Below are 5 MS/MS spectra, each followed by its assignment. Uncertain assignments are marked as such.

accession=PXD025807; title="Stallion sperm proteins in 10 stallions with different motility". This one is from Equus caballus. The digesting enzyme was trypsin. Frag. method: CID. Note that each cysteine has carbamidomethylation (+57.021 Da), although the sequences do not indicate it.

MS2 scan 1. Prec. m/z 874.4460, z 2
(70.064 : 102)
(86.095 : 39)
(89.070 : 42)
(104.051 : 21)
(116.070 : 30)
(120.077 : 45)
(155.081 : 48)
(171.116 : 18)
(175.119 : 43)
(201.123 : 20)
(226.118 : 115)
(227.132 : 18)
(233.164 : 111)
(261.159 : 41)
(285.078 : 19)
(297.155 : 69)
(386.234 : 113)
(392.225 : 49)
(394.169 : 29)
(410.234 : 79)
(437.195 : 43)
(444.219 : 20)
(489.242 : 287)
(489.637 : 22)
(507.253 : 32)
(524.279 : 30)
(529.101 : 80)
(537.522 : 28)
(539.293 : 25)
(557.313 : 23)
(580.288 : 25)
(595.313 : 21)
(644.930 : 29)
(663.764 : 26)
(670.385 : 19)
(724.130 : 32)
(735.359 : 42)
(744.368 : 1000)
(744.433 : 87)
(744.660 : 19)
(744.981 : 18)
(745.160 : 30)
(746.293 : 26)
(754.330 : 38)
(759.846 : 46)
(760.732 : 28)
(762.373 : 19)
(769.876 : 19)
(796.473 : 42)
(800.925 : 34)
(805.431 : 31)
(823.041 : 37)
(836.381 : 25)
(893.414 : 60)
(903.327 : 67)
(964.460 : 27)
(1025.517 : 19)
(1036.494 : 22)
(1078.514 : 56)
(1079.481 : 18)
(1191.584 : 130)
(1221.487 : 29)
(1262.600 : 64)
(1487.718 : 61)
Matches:
1. FIPGAALNAMVEMLDR (0.99)
Identified fragments: 70.064: Imm-P, 86.095: Imm-L/I, 104.051: Imm-M, 155.081: int(PG), 175.119: y1, 226.118: int(PGA), 233.164: a2, 261.159: b2, 297.155: int(PGAA), 524.279: int(PGAALN), 539.293: b6-H2O, 557.313: b6, 670.385: b7, 735.359: y14-H2O++, 744.368: y14++, 762.373: y6, 800.925: y15++, 893.414: y7, 964.460: y8, 1078.514: y9, 1191.584: y10, 1262.600: y11, 1487.718: y14

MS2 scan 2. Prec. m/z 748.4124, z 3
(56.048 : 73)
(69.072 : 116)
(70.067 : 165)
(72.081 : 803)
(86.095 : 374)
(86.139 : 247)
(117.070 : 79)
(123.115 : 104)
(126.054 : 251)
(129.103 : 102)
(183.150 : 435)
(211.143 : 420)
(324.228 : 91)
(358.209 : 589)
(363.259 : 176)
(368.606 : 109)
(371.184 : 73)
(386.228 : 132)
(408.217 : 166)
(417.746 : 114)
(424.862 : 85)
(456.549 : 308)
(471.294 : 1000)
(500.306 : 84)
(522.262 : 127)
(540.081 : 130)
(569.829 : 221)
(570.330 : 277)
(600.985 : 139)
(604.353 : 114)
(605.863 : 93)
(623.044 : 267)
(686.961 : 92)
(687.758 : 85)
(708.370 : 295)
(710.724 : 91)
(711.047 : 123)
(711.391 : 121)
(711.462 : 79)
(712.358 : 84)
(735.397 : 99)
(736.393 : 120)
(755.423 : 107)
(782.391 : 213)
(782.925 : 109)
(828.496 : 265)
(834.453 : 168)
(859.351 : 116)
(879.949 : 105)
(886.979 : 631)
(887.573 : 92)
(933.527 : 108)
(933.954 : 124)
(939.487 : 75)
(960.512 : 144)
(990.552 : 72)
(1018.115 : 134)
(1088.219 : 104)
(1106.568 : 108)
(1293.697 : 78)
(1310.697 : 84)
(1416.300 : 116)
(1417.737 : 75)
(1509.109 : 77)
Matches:
1. IPIFPLFPNVDGVVMGKPFR (0.90)
Identified fragments: 70.067: Imm-P, 72.081: Imm-V, 86.095: Imm-L/I, 183.150: a2, 211.143: b2, 324.228: b3, 358.209: int(PIF), 471.294: b4, 604.353: y5, 708.370: y13++, 710.724: y19+++, 735.397: y6, 828.496: b7, 834.453: y7, 886.979: y16++, 933.527: y8, 960.512: y17++, 990.552: y9, 1293.697: b12-NH3, 1310.697: b12

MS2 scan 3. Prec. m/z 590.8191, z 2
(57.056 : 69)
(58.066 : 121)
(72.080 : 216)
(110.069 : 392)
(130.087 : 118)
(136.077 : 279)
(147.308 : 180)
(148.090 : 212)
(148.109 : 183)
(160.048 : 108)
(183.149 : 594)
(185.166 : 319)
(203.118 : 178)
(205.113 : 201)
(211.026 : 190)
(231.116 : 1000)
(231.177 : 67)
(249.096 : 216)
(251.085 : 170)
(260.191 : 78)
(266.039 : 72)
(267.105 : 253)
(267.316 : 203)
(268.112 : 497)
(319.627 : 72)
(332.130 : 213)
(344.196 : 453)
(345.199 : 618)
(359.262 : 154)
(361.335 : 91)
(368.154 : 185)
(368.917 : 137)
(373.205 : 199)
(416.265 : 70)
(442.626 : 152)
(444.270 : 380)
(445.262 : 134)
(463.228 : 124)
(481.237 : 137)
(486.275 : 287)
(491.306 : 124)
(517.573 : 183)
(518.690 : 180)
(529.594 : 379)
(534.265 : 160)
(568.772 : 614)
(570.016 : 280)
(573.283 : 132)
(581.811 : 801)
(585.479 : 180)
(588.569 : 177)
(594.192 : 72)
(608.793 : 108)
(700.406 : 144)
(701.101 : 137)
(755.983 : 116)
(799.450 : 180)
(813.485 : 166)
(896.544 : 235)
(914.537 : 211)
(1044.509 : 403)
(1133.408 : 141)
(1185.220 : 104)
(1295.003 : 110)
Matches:
1. EHTLAVQVQR (0.90)
Identified fragments: 72.080: Imm-V, 110.069: Imm-H, 249.096: b2-H2O, 267.105: b2, 368.154: b3, 463.228: b4-H2O, 481.237: b4, 534.265: b5-H2O, 581.811: prec-H2O++, 700.406: y6, 813.485: y7, 914.537: y8

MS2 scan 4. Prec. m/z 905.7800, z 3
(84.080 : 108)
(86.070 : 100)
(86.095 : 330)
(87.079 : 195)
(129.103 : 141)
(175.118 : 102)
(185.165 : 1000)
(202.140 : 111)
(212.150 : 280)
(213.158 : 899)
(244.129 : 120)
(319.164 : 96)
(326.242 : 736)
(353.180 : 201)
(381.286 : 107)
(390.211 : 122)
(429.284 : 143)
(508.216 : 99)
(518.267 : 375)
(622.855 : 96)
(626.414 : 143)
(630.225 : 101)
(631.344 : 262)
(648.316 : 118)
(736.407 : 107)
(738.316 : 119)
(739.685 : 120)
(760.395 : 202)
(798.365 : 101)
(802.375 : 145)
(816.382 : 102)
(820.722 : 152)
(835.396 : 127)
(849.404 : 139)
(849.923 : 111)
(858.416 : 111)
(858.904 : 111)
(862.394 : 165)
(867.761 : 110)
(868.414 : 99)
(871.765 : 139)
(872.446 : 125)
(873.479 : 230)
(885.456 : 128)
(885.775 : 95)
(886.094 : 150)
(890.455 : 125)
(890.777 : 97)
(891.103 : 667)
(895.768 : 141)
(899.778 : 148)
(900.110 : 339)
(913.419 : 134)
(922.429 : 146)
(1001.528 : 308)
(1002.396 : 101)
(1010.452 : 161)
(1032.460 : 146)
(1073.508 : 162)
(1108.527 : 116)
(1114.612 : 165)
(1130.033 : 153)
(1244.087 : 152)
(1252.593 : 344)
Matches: unassigned

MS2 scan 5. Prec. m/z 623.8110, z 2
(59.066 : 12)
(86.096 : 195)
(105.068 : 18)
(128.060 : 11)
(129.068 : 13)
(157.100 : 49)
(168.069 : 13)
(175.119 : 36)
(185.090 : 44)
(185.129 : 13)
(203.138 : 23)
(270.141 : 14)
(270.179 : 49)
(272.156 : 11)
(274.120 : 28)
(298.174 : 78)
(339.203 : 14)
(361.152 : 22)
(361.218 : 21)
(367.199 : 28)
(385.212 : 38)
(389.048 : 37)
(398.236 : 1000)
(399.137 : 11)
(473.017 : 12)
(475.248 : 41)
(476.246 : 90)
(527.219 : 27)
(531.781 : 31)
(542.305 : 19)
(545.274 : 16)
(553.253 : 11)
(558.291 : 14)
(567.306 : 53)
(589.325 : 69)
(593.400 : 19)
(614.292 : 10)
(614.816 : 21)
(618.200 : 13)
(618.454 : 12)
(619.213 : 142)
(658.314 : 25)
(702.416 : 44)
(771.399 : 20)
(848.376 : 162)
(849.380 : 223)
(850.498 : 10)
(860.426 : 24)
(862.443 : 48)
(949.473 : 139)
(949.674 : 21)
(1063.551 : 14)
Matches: unidentified